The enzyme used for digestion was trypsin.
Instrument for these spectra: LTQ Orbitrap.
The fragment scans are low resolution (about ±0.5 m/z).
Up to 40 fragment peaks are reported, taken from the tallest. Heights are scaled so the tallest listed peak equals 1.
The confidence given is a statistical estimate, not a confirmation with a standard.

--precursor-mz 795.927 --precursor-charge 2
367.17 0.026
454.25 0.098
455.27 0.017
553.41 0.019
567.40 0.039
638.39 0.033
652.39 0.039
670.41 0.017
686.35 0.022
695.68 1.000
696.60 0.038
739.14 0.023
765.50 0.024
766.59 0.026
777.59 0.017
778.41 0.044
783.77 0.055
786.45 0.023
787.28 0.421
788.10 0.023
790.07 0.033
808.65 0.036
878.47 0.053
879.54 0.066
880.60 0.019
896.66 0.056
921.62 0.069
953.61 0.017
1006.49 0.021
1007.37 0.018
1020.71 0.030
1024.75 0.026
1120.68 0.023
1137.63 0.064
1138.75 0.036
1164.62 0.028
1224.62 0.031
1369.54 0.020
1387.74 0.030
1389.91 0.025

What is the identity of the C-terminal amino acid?
That is lysine (K).

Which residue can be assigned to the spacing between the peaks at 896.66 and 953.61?
The match is glycine (G): gap 56.95, residue mass 57.02.

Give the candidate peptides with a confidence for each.
#1 NSPQGSVLLGAISYGK: confident

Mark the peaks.
- 367.17: y3
- 454.25: y4
- 455.27: y4 isotope
- 553.41: b6-H2O
- 567.40: y5
- 638.39: y6
- 652.39: b7-H2O
- 670.41: b7
- 695.68: y14^2 or y7
- 739.14: y15^2
- 765.50: b8-H2O
- 766.59: b8-NH3
- 787.28: parent-H2O^2
- 808.65: y8
- 878.47: b9-H2O
- 879.54: b9-NH3
- 880.60: b9-NH3 isotope
- 896.66: b9
- 921.62: y9
- 953.61: b10
- 1006.49: b11-H2O
- 1020.71: y10
- 1024.75: b11
- 1120.68: b12-NH3
- 1137.63: b12
- 1138.75: b12 isotope
- 1164.62: y12
- 1224.62: b13
- 1387.74: b14
- 1389.91: y14

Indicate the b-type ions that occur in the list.
b7, b9, b10, b11, b12, b13 and b14.